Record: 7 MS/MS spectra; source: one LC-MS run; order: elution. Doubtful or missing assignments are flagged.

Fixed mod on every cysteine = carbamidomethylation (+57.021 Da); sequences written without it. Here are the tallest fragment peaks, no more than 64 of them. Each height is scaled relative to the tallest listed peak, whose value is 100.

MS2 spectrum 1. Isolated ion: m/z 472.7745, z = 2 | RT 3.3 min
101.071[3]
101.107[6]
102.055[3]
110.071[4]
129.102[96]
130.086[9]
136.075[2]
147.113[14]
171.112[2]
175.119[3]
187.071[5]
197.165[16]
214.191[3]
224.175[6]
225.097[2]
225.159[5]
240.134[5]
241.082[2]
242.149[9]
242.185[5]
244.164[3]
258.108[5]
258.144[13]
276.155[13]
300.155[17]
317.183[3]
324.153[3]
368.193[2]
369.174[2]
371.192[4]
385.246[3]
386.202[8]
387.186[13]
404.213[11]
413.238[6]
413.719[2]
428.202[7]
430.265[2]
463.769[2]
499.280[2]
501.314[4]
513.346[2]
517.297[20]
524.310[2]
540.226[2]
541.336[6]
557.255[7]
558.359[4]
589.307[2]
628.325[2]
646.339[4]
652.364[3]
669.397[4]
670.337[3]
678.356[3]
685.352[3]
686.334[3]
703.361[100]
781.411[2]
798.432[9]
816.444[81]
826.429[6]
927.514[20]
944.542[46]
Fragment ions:
mz,ion
147.11,y1 +K
276.16,y2 +E
404.21,y3 +Q
517.30,y4 +L
646.34,y5 +E
703.36,y6 +G
816.44,y7 +L
242.19,b2 +KL
541.34,b5 +GEL
669.40,b6 +Q
798.43,b7 +E
129.10,y1-18
130.09,y1-17
258.14,y2-18
386.20,y3-18
387.19,y3-17
628.33,y5-18
685.35,y6-18
686.33,y6-17
224.18,b2-18
225.16,b2-17
524.31,b5-17
652.36,b6-17
781.41,b7-17
101.11,a1
214.19,a2
463.77,precursor-18^2
944.54,precursor
171.11,int LG
187.07,int GE
242.15,int LQ
258.11,int QE
300.16,int LGE
371.19,int ELQ
413.24,int LGEL
101.07,imm(Q)
102.06,imm(E)
Possible identities:
* KLGELQEK, probability 0.99
Monoisotopic mass: 943.5338 Da; Share of listed intensity explained: 83%; Precursor neutral mass: 943.534 Da

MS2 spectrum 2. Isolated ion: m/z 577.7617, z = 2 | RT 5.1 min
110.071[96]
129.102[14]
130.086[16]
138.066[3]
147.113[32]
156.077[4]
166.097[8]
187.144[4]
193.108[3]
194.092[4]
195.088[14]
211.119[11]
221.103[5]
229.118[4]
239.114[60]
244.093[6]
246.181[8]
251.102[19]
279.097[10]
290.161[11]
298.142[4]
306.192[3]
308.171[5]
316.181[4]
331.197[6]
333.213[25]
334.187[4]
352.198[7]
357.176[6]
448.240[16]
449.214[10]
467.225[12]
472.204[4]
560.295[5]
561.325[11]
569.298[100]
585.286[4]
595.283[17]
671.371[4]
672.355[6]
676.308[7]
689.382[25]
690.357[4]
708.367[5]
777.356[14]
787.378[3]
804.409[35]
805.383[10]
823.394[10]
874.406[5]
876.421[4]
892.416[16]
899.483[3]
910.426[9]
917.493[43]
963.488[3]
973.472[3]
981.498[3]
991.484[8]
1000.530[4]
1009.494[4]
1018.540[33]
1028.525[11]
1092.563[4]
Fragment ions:
mz,ion
147.11,y1 +K
331.20,y3 +PS
676.31,y7
777.36,y8 +T
876.42,y9 +V
279.10,b2 +DY
129.10,y1-18
130.09,y1-17
251.10,a2
Possible identities:
* DYVTGGACPSK, probability 0.90
Monoisotopic mass: 1153.5074 Da; Share of listed intensity explained: 14%; Precursor neutral mass: 1153.509 Da

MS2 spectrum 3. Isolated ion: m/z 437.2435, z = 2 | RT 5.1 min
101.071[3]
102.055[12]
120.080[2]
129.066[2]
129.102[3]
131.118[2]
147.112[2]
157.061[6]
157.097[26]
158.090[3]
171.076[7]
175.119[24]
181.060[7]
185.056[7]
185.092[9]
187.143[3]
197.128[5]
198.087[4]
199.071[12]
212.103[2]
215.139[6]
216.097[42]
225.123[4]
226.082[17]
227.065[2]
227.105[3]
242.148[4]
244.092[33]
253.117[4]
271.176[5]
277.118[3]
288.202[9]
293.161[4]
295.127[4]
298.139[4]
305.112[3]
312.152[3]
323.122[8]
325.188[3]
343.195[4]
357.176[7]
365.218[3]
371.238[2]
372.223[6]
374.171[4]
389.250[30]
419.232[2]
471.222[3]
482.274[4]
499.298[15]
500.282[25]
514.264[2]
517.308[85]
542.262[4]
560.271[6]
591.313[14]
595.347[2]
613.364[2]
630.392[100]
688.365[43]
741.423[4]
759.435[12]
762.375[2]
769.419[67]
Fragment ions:
mz,ion
175.12,y1 +R
288.20,y2 +L
389.25,y3 +T
517.31,y4 +Q
630.39,y5 +I
759.44,y6 +E
244.09,b2 +NE
357.18,b3 +I
158.09,y1-17
271.18,y2-17
371.24,y3-18
372.22,y3-17
499.30,y4-18
500.28,y4-17
613.36,y5-17
741.42,y6-18
226.08,b2-18
227.07,b2-17
216.10,a2
187.14,int TL-28
197.13,int TL-18
215.14,int TL
242.15,int IQ
325.19,int IQT-18
343.20,int IQT
101.07,imm(Q)
102.06,imm(E)
Possible identities:
* NEIQTLR, probability 0.99
Monoisotopic mass: 872.4716 Da; Share of listed intensity explained: 62%; Precursor neutral mass: 872.472 Da

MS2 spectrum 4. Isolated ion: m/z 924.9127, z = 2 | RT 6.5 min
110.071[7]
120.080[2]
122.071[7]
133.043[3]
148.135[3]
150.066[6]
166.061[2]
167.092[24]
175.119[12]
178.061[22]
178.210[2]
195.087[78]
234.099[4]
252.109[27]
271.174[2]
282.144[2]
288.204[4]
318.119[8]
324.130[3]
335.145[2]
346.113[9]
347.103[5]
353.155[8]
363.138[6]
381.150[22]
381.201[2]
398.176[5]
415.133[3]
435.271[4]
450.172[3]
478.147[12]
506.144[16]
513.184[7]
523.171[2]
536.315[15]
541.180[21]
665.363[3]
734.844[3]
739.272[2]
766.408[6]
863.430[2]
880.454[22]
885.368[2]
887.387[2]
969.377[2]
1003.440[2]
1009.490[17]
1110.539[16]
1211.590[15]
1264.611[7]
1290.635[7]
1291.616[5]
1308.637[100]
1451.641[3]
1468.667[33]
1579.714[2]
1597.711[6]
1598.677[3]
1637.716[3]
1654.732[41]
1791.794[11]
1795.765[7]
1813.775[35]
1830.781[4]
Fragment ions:
mz,ion
175.12,y1 +R
288.20,y2 +I
435.27,y3 +F
536.32,y4 +T
665.36,y5 +E
766.41,y6 +T
880.45,y7 +N
1009.49,y8 +E
1110.54,y9 +T
1211.59,y10 +T
1308.64,y11 +P
1468.67,y12 +C
734.84,y12^2
1597.71,y13 +E
1654.73,y14 +G
1791.79,y15 +H
195.09,b2 +GH
252.11,b3 +G
381.15,b4 +E
541.18,b5 +C
969.38,b9
271.17,y2-17
863.43,y7-17
1290.64,y11-18
1291.62,y11-17
1451.64,y12-17
1579.71,y13-18
1637.72,y14-17
887.39,y15-18^2
234.10,b3-18
363.14,b4-18
523.17,b5-18
167.09,a2
353.16,a4
513.18,a5
324.13,int HGE
347.10,int GEC
110.07,imm(H)
120.08,imm(F)
133.04,imm(C(cam))
Possible identities:
* GHGECPTTENTETFIR, probability 0.99
Monoisotopic mass: 1847.8108 Da; Share of listed intensity explained: 77%; Precursor neutral mass: 1847.811 Da

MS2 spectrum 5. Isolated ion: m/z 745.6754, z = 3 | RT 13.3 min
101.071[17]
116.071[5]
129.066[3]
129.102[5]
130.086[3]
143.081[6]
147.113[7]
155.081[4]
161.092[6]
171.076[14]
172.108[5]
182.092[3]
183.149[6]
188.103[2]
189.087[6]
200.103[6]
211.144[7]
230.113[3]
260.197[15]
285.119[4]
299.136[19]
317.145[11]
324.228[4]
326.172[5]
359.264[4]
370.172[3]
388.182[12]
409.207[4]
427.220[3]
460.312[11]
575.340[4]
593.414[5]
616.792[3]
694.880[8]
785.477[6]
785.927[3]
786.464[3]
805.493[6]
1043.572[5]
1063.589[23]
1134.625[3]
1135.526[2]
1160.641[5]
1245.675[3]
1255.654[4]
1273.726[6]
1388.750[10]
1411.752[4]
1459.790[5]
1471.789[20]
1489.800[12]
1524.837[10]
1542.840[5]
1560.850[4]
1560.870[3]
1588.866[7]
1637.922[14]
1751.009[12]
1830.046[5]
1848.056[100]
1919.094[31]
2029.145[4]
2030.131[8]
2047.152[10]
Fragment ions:
mz,ion
1135.53,y10
616.79,y11^2 +P
Possible identities:
* WHTCSAFLPPGDFLVCGDR, probability 0.60
Precursor neutral mass: 2234.004 Da

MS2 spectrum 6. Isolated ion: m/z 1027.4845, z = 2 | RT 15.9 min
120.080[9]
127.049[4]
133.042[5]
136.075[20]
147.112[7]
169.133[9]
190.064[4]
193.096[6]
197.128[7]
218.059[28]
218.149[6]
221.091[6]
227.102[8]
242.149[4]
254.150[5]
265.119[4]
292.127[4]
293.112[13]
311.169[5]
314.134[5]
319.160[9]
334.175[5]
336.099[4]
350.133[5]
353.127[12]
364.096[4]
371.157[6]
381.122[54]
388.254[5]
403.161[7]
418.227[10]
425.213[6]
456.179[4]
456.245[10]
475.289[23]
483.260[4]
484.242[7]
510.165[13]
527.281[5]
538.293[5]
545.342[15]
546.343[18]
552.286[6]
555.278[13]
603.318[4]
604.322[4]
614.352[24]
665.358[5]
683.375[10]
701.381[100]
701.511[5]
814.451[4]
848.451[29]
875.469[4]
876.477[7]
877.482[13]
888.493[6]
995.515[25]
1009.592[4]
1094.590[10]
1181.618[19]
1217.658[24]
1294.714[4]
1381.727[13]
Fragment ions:
mz,ion
147.11,y1 +K
218.15,y2 +A
388.25,y4 +GL
475.29,y5 +S
604.32,y6 +E
701.38,y7 +P
848.45,y8 +F
995.52,y9 +F
1094.59,y10 +V
1181.62,y11 +S
1294.71,y12 +L
1381.73,y13 +S
218.06,b2 +CG
381.12,b3 +Y
510.17,b4 +E
683.38,y7-18
133.04,a1
190.06,a2
353.13,a3
193.10,int GY-28
221.09,int GY
227.10,int PE
242.15,int GLA
265.12,int YE-28
293.11,int YE
314.13,int PES
334.18,int SVF
350.13,int GYE
371.16,int PESG
456.18,int YEY
484.24,int PESGL
555.28,int PESGLA
120.08,imm(F)
136.08,imm(Y)
Possible identities:
* CGYEYSLSVFFPESGLAK, probability 0.99
Monoisotopic mass: 2052.9503 Da; Share of listed intensity explained: 67%; Precursor neutral mass: 2052.954 Da

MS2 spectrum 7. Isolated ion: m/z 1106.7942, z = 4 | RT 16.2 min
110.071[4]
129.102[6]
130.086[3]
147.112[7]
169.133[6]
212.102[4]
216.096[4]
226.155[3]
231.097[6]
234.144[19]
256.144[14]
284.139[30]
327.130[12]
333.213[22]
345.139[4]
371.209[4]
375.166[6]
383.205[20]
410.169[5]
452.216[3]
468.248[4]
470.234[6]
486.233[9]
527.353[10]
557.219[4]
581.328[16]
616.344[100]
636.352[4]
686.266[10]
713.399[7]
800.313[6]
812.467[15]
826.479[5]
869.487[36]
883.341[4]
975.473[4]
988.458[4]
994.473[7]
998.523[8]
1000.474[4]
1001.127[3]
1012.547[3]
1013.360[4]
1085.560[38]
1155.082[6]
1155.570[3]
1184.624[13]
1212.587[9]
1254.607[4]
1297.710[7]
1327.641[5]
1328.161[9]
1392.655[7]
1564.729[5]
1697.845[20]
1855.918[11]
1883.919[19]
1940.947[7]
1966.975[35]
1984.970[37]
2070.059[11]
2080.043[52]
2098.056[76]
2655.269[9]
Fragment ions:
mz,ion
147.11,y1 +K
234.14,y2 +S
333.21,y3 +V
616.34,y5 +PW
812.47,y7 +PV
869.49,y8 +G
998.52,y9 +E
1085.56,y10 +S
1184.62,y11 +V
1297.71,y12 +L
226.16,b2 +KP
713.40,b6
826.48,b7 +L
1012.55,b9 +GE
1697.85,b14
1883.92,b15 +W
1984.97,b16 +T
2098.06,b17 +L
1155.08,b19^2 +PN
1212.59,b20^2 +D
1327.64,b22^2 +TE
129.10,y1-18
130.09,y1-17
371.21,b3-18
486.23,b4-17
1966.98,b16-18
2080.04,b17-18
1254.61,b21-17^2
1855.92,a15
2070.06,a17
212.10,int NP
216.10,int NT
231.10,int TE
256.14,int PW-28
284.14,int PW
327.13,int PND
345.14,int ENT
375.17,int PYN
383.21,int VPW
557.22,int PNDTE
686.27,int PNDTEE
110.07,imm(H)
Possible identities:
* KPYNPILGEIFQCHWTLPNDTEENTELVSEGPVPWVSK, probability 0.99
Monoisotopic mass: 4423.1471 Da; Share of listed intensity explained: 84%; Precursor neutral mass: 4423.148 Da

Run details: The data also served to build spectral libraries for DIA and PRM assays of SARS-CoV-2 proteins. The digestion used trypsin. Acquired on Orbitrap Fusion Lumos.